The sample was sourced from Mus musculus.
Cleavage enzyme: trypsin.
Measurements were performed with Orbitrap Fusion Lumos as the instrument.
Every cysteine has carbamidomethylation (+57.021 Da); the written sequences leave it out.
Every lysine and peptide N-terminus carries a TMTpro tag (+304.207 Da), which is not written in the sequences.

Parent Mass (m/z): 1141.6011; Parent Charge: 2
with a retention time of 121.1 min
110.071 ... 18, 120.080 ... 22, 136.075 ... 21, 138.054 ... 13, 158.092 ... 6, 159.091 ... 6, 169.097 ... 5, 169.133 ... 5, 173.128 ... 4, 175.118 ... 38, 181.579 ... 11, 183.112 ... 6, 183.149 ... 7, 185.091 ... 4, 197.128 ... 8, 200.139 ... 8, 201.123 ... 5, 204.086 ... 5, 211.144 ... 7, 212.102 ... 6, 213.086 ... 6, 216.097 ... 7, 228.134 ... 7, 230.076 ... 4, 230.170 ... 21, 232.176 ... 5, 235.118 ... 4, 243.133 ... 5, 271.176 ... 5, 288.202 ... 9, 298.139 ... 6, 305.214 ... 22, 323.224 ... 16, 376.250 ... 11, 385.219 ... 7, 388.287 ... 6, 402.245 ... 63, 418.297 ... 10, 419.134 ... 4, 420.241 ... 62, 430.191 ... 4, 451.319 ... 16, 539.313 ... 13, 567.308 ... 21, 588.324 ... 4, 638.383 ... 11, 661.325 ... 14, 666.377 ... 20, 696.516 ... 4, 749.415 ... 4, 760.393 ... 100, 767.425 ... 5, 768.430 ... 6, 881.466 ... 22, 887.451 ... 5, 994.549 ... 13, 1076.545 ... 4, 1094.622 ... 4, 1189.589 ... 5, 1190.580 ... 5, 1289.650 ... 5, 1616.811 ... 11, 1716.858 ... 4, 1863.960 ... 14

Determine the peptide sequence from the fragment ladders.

The 2+ precursor at m/z 1141.6011 corresponds to a neutral mass of 2281.188 Da.

Reading the y ions from the C-terminus, with water plus a proton (19.018) as the start:
y1 175.118: +156.100 = R
y2 288.202: +113.084 = L/I
y3 402.245: +114.043 = N
y? 661.325: +259.080 = a gap that could be C(+57.02) + V, or M + Q
y? 760.393: +99.068 = V
y? 1189.589: +429.196 = a gap, left open
Difference between MH+ and the last y ion: 1092.61 = a gap, left open

b ions: N-terminus first, starting mass one proton (1.007):
b1 420.241: +419.234 = D with the terminal +304.21
b2 567.308: +147.067 = F
b3 666.377: +99.069 = V
b4 767.425: +101.048 = T
b5 881.466: +114.041 = N
b6 994.549: +113.083 = L/I

b 994.549 plus y 1189.589 differs from the neutral mass plus two protons by 99.06 = V

Partial sequence: DFVTNLV[429.196]V[259.080]NLR. Each L may be isoleucine.

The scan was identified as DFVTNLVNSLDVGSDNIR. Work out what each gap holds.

NSLD weighs 429.186, for the gap of 429.196.
GSD weighs 259.080, for the gap of 259.080.
Peptide mass: 2281.187 Da (calculated).

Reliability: secure, 99%
Assignments: 120.08 -> immonium F | 158.09 -> y1-NH3 | 173.13 -> int(VT-CO) | 175.12 -> y1 | 183.11 -> int(VT-H2O) | 200.14 -> int(NL-CO) | 201.12 -> int(VT) | 216.10 -> int(TN) | 228.13 -> int(NL) | 230.08 -> int(DN) | 271.18 -> y2-NH3 | 288.20 -> y2 | 305.21 -> whole tag | 385.22 -> y3-NH3 | 402.25 -> y3 | 420.24 -> b1 | 430.19 -> int(NSLD) | 539.31 -> a2 | 567.31 -> b2 | 638.38 -> a3 | 661.33 -> y6 | 666.38 -> b3 | 749.42 -> b4-H2O | 760.39 -> y7 | 767.43 -> b4 | 881.47 -> b5 | 994.55 -> b6 | 1189.59 -> y11 | 1616.81 -> y15